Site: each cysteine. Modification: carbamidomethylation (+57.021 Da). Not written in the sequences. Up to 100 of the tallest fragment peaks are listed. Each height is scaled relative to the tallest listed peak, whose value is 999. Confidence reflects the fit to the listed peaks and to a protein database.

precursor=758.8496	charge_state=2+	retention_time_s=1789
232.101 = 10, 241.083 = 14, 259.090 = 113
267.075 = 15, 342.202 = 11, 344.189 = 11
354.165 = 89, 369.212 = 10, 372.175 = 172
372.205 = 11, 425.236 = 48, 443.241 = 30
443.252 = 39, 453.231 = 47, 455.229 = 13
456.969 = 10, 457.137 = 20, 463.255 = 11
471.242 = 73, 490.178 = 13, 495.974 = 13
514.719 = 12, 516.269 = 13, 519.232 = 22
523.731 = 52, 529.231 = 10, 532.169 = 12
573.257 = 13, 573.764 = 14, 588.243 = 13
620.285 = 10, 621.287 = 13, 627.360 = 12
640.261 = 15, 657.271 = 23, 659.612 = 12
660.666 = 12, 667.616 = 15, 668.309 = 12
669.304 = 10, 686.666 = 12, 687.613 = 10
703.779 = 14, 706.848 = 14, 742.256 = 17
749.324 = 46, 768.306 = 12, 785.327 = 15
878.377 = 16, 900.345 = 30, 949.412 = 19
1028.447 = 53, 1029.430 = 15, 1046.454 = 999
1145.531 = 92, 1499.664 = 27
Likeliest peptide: EELVPAEETEQDK, confident
PTMs: none
Formula: C63H101N15O28
Precursor error: -6.2 ppm
Bond coverage: 8 of 12
Order taken from the database: E10-K13
What each peak is: 1046.454 -> y9; 372.175 -> b3; 259.090 -> b2; 1145.531 -> y10; 354.165 -> b3-H2O; 471.242 -> b4; 1028.447 -> y9-H2O; 523.731 -> y9++; 453.231 -> b4-H2O; 749.324 -> y6; 657.271 -> internal PAEETE; 519.232 -> y4; 949.412 -> y8; 878.377 -> y7; 1029.430 -> y9-NH3; 241.083 -> b2-H2O; 573.257 -> y10++; 621.287 -> y11-NH3++; 514.719 -> y9-H2O++; 342.202 -> internal ELV; 620.285 -> y5

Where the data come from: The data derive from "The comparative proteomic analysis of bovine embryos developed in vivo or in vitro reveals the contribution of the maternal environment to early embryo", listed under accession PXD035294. The origin of the sample is Bos taurus. The sample: material: pool of 4 embryos; time: 4-6 cell stage. Peptides were generated by digestion with trypsin. Instrument for these spectra: timsTOF.